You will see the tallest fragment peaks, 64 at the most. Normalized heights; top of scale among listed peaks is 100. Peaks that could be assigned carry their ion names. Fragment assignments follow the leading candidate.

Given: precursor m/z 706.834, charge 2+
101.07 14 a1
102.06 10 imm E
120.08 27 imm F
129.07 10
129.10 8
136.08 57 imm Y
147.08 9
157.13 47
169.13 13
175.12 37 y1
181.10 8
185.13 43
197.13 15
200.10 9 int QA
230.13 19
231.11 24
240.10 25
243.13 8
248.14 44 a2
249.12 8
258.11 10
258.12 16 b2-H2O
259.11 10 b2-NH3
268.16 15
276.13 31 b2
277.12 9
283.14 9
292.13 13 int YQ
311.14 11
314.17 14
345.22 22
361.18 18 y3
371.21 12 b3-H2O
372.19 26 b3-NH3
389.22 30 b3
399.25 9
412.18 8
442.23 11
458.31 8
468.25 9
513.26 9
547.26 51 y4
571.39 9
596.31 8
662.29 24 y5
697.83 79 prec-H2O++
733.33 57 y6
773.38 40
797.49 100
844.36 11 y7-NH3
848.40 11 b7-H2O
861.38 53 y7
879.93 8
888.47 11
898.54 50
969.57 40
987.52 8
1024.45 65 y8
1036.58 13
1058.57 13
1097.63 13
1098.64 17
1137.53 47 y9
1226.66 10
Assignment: QFLYQADWGER
Confidence in the match: 99%
Alternatives: n/a
Formula: C65H89N17O19 | Intensity explained: 51% | Bonds covered: 8 of 10 | Residues whose order the peaks leave open: Q1-F2, G9-E10

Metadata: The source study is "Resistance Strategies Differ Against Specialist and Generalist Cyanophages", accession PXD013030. Recorded for this sample: organism: Synechococcus; treatment: cyanophage infection. Peptides were produced with trypsin as the protease. Spectra were recorded on Q Exactive using HCD fragmentation.